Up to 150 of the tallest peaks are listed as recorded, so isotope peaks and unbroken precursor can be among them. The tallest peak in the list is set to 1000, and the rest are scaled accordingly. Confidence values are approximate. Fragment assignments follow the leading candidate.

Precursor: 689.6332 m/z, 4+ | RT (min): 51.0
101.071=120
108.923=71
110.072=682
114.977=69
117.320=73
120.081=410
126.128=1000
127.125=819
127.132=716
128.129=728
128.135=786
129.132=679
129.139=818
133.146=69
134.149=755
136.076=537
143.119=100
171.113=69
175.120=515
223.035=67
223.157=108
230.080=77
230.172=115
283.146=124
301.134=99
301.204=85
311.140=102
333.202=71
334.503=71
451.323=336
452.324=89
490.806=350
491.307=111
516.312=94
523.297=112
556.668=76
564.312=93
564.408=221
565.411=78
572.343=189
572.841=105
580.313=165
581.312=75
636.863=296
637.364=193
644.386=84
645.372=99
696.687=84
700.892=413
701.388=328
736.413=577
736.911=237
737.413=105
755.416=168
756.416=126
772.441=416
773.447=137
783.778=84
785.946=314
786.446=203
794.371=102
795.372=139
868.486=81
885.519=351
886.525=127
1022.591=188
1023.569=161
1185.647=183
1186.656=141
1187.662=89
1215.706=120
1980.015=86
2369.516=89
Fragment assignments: 175.120 (y1 +R), 516.312 (y4 +LLD), 644.386 (y5 +Q), 772.441 (y6 +Q), 885.519 (y7 +L), 1022.591 (y8 +H), 1185.647 (y9 +Y), 490.806 (b3^2+ +[+304.2071]-K[+304.2071]QD), 572.343 (b4^2+ +Y), 636.863 (b5^2+ +E), 700.892 (b6^2+ +Q), 736.413 (b7^2+ +A), 785.946 (b8^2+ +V), 755.416 (y6-NH3), 868.486 (y7-NH3), 143.119 (int(AV-CO)), 171.113 (int(AV)), 301.134 (int(YH)), 101.071 (imm. Q), 110.072 (imm. H), 136.076 (imm. Y), 126.128 (reporter), 127.125 (reporter), 127.132 (reporter), 128.129 (reporter), 128.135 (reporter), 129.132 (reporter), 129.139 (reporter), 133.146 (reporter), 134.149 (reporter), 491.307 (b3^2+ 13C), 572.841 (b4^2+ 13C), 637.364 (b5^2+ 13C), 701.388 (b6^2+ 13C), 736.911 (b7^2+ 13C), 737.413 (b7^2+ 13C2), 756.416 (y6-NH3 13C), 773.447 (y6 13C), 786.446 (b8^2+ 13C), 886.525 (y7 13C), 1186.656 (y9 13C), 1187.662 (y9 13C2)
Best match: [+304.2071]-K[+304.2071]QDYEQAVYHLQQLLDR
Match probability: 99%
Chemical formula: C111[13C]14H197N29[15N]4O36; Mass error: +3.1 ppm; Share of listed intensity explained: 79%; Cleavages seen: 12 of 16; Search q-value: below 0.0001; From protein: Tetratricopeptide repeat protein 21B (Ttc21b, Q0HA38); Taxon: Mus musculus; Order taken from the database: K1-D3, L14-D16

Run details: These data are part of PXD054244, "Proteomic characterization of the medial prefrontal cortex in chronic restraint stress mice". Source organism: Mus musculus. Sample details: material: medial prefrontal cortex. Digestion enzyme: trypsin. The data come from Orbitrap Fusion Lumos.